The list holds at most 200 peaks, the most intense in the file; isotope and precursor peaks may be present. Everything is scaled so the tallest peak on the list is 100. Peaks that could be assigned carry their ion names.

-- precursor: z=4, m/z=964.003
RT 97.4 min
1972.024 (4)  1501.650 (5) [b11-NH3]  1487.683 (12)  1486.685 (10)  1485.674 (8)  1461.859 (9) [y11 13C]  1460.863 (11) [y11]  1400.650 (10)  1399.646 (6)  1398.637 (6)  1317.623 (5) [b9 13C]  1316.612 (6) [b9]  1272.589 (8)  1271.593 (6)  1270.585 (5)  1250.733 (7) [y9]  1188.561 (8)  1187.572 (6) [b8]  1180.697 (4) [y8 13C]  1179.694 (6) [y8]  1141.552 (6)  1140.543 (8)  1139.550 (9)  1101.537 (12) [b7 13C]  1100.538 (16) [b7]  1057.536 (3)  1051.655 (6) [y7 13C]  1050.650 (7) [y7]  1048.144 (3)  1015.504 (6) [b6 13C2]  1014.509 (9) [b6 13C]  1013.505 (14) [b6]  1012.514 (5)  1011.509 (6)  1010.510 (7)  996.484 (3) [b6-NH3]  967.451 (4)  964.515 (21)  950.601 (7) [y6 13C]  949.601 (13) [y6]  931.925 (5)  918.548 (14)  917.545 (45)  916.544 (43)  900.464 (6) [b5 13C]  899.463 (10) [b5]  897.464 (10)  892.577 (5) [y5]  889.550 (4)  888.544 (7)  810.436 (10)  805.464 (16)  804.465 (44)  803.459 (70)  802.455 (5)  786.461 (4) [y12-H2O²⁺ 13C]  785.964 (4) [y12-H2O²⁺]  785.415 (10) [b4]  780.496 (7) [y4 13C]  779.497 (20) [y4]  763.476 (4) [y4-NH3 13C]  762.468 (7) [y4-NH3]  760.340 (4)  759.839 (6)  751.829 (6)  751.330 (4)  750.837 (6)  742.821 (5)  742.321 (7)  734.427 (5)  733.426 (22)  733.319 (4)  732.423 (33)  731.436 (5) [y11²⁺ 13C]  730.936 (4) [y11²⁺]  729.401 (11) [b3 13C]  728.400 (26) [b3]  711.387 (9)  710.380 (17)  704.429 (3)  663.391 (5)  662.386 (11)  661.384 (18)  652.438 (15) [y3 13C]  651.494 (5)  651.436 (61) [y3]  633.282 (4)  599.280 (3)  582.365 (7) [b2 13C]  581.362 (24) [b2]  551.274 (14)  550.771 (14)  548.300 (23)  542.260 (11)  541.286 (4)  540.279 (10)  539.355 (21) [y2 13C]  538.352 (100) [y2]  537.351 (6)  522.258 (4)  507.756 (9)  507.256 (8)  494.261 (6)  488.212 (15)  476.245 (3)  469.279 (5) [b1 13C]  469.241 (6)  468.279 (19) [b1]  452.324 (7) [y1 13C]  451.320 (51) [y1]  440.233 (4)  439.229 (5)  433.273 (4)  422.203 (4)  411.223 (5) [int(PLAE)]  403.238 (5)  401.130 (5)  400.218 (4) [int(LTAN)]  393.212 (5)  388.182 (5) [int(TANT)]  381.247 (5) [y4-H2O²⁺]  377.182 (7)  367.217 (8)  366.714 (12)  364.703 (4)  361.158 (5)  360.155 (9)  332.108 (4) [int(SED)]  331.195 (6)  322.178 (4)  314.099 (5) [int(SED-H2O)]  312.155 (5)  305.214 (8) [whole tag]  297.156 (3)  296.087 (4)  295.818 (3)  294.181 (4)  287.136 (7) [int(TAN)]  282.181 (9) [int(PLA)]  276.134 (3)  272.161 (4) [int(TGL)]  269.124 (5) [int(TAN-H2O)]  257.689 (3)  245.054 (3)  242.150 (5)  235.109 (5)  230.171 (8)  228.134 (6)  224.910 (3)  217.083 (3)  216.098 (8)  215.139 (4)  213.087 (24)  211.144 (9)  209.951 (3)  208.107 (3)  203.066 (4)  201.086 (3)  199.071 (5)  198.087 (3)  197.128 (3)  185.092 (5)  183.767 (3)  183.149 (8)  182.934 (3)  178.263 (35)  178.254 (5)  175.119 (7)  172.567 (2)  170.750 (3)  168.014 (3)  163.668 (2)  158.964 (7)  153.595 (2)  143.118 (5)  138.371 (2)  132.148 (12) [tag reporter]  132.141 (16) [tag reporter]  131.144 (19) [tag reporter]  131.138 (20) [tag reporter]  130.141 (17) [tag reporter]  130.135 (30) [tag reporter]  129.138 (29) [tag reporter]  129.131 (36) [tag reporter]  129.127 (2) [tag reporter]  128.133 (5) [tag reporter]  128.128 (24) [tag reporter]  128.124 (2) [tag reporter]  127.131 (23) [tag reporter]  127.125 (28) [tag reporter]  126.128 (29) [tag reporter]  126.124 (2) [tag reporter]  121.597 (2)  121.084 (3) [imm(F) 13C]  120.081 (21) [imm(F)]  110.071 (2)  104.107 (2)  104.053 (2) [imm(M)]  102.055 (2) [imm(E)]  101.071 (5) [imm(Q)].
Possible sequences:
1. [TMTpro]-YLM[Oxidation]GNNSSEDSFLTANTVQPLAETGLQLSK[TMTpro] (prob. 99%)
Mods: a TMTpro tag on the N-terminus, oxidation on M3 and a TMTpro tag on K30
Chemical formula: C155[13C]14H272N38[15N]4O57S
Calculated monoisotopic mass: 3851.9748 Da
Backbone bonds with an ion: 19 of 29
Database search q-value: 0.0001
Organism: Mus musculus
Precursor neutral mass: 3851.983 Da
Residues whose order the peaks leave open: D10-Q19, P20-L21

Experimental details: Sample from Mus musculus. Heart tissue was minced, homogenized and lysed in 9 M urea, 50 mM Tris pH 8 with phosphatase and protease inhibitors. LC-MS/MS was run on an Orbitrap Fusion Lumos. The proteins were cleaved with trypsin. MS2 spectra: HCD, acquired on Orbitrap Fusion Lumos.